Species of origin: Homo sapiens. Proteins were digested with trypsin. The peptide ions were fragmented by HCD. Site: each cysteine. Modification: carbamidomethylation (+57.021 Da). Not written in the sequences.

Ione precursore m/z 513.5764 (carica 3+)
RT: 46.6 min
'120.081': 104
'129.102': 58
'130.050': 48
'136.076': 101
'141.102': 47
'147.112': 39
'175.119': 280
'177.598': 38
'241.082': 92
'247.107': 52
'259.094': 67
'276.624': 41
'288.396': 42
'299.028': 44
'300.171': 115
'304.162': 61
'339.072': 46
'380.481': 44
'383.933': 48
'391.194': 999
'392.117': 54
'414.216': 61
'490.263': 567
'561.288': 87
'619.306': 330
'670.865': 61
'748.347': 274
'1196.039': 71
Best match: LWNFTEEEVSER
Probability: 99%
Precursor error: +1.6 ppm; Explained intensity: 78%; Bonds covered: 9 of 11; Neutral mass: 1537.707 Da; Stretches of unproven order: L1-W2, T5-E6
Ions assigned:
- y(1), 175.12
- y(2), 304.16
- y(3), 391.19
- y(4), 490.26
- y(5), 619.31
- y(6), 748.35
- b(2), 300.17
- b(3), 414.22
- b(4), 561.29
- EE-H2O internal, 241.08
- EE internal, 259.09
- Imm-F, 120.08